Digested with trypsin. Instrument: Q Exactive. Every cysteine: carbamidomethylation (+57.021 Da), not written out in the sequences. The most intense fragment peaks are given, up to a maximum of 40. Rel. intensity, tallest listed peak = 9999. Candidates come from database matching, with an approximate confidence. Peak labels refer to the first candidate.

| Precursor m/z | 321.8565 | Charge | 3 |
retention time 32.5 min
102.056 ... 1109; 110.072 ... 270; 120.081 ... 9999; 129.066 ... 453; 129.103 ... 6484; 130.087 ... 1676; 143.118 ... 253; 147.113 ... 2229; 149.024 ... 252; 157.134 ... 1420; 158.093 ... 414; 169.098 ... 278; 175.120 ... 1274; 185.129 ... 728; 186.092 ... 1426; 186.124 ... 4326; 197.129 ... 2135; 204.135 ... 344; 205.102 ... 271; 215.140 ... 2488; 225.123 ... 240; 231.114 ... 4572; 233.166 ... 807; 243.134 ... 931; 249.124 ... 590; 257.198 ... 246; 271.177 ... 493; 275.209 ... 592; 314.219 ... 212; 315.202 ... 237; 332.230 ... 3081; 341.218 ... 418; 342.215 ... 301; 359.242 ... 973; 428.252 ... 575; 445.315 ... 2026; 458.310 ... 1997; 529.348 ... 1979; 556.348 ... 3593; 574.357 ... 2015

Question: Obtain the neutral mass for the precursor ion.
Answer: By the relation M = (m/z − 1.00728) × 3, M is 962.548 Da.

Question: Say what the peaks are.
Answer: a1 at 102.06 | imm(F) at 120.08 | y1-H2O at 129.10 | y1-NH3 at 130.09 | y1 at 147.11 | int(GK) at 186.12 | int(IE-CO) at 215.14 | int(IE-H2O) at 225.12 | int(IE) at 243.13 | a2 at 249.12 | y2-H2O at 257.20 | y2 at 275.21 | y3-H2O at 314.22 | y3-NH3 at 315.20 | y3 at 332.23 | int(EIGK) at 428.25 | y4 at 445.32 | y5-H2O at 556.35 | y5 at 574.36

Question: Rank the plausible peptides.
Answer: EFIEIGKK
Certainty: high, 98%
Not ruled out: none close

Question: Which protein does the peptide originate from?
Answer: HAMP domain protein (TPHV1_140040, A0A0B7GU88, Treponema phagedenis), residues 143 to 150; the same sequence is also encoded elsewhere (other genes: 1).

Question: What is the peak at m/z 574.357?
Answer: For m/z 574.357, the assignment is y5: the last 5 residues (EIGKK), charge 1+.